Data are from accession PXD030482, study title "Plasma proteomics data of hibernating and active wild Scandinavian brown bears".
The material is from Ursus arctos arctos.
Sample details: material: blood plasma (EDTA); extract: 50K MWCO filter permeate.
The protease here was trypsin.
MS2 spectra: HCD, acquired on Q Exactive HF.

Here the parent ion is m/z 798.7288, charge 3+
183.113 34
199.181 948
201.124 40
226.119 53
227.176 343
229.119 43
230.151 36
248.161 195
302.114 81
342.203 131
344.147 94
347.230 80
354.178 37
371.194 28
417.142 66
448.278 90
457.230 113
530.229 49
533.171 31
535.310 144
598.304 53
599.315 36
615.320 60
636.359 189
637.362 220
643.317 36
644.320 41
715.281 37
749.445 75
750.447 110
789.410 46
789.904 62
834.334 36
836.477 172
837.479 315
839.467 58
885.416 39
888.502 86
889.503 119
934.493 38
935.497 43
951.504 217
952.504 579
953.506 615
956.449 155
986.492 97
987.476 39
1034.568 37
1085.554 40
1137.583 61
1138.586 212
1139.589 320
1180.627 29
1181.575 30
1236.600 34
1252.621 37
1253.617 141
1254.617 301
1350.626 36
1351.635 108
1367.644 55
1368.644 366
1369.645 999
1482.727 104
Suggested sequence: IQVHYEDAPQQVFSTEFEVK 90%
Mods: none; Formula: C109H160N26O35; Share of listed intensity explained: 5%; Bonds covered: 5 of 19; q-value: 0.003; Order not fixed by the main ion series: I1-D7, P9-Q10, F13-K20
What each peak is:
y8: 986.492
y9: 1085.554
b7: 885.416
b8: 956.449
b10: 1181.575
y10-H2O²⁺: 598.304